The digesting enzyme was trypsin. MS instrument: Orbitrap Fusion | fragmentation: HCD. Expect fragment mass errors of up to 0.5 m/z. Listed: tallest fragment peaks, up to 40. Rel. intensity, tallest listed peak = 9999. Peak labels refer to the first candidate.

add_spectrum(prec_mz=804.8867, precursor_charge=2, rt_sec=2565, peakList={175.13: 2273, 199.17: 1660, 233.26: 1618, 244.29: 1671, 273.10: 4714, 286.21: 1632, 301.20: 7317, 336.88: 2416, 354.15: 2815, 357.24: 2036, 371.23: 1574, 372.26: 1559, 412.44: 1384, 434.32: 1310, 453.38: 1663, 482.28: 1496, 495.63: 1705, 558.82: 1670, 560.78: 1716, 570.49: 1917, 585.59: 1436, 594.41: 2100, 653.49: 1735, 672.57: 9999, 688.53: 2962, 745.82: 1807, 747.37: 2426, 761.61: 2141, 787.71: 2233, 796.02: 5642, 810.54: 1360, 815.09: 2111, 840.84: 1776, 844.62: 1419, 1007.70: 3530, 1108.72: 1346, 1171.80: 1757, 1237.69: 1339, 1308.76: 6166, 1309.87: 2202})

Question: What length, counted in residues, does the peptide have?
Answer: The peptide is 14 residues long.

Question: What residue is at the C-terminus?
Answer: The residue is arginine (R).

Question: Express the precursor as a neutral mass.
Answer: 1607.759 Da, found by subtracting 1.00728 from the m/z and multiplying the difference by 2.

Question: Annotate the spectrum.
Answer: 301.20 b2, 1308.76 y12, 796.02 p-H2O²⁺, 273.10 a2, 1007.70 y9, 688.53 y6, 354.15 b3-H2O, 747.37 b6-H2O, 175.13 y1, 787.71 y7, 1309.87 y12 13C, 653.49 b12²⁺, 286.21 y2-H2O, 844.62 y8, 1108.72 y10, 1237.69 y11

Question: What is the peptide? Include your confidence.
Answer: HYAETYGVSLSPER
Match confidence: 99%

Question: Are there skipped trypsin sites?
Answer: None were missed.

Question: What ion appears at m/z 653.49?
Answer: Peak m/z 653.49 -> b12²⁺: the first 12 residues (HYAETYGVSLSP), charge 2+.